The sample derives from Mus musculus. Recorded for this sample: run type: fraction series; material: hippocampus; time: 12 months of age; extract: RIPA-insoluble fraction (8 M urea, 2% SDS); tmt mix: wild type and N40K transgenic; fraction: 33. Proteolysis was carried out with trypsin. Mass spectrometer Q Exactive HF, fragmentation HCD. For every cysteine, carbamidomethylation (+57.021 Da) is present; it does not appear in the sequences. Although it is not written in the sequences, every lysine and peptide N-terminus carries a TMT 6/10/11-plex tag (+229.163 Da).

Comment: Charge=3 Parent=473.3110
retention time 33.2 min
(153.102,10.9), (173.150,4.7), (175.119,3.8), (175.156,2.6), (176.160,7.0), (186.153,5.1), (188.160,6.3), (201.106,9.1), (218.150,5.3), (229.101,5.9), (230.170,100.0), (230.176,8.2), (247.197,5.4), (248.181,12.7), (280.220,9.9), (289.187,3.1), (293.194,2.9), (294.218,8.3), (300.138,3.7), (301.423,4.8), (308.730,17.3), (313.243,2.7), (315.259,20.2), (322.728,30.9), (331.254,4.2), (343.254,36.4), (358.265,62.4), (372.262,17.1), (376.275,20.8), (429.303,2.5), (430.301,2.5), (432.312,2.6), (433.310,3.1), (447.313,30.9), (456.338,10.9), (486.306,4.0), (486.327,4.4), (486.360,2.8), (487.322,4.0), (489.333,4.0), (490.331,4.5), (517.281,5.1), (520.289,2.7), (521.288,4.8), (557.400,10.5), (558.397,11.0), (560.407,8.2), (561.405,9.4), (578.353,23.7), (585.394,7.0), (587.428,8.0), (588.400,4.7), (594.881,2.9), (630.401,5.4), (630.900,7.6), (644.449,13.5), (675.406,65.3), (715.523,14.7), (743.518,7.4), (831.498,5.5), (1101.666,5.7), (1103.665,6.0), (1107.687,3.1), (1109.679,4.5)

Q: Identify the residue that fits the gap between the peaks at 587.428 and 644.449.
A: The gap equals 57.021 and corresponds to glycine (G), which has a residue mass of 57.021.

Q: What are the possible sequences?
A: KGVPMAK (almost certain, 99%)

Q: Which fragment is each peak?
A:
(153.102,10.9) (unassigned), (173.150,4.7) (unassigned), (175.119,3.8) (unassigned), (175.156,2.6) (unassigned), (176.160,7.0) (unassigned), (186.153,5.1) (unassigned), (188.160,6.3) (unassigned), (201.106,9.1) (unassigned), (218.150,5.3) (unassigned), (229.101,5.9) (unassigned), (230.170,100.0) (whole tag), (230.176,8.2) (unassigned), (247.197,5.4) (unassigned), (248.181,12.7) (unassigned), (280.220,9.9) (unassigned), (289.187,3.1) (unassigned), (293.194,2.9) (unassigned), (294.218,8.3) (b1^2+), (300.138,3.7) (internal-PMA), (301.423,4.8) (unassigned), (308.730,17.3) (unassigned), (313.243,2.7) (unassigned), (315.259,20.2) (unassigned), (322.728,30.9) (b2^2+), (331.254,4.2) (unassigned), (343.254,36.4) (unassigned), (358.265,62.4) (y1-18), (372.262,17.1) (b3^2+), (376.275,20.8) (y1), (429.303,2.5) (y2-18), (430.301,2.5) (unassigned), (432.312,2.6) (unassigned), (433.310,3.1) (unassigned), (447.313,30.9) (y2), (456.338,10.9) (unassigned), (486.306,4.0) (b5^2+), (486.327,4.4) (unassigned), (486.360,2.8) (unassigned), (487.322,4.0) (unassigned), (489.333,4.0) (unassigned), (490.331,4.5) (unassigned), (517.281,5.1) (unassigned), (520.289,2.7) (unassigned), (521.288,4.8) (unassigned), (557.400,10.5) (unassigned), (558.397,11.0) (unassigned), (560.407,8.2) (unassigned), (561.405,9.4) (unassigned), (578.353,23.7) (y3), (585.394,7.0) (unassigned), (587.428,8.0) (b1), (588.400,4.7) (unassigned), (594.881,2.9) (unassigned), (630.401,5.4) (unassigned), (630.900,7.6) (unassigned), (644.449,13.5) (b2), (675.406,65.3) (y4), (715.523,14.7) (a3), (743.518,7.4) (b3), (831.498,5.5) (y6), (1101.666,5.7) (unassigned), (1103.665,6.0) (unassigned), (1107.687,3.1) (unassigned), (1109.679,4.5) (unassigned)

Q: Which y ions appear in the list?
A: y1, y2, y3, y4 and y6.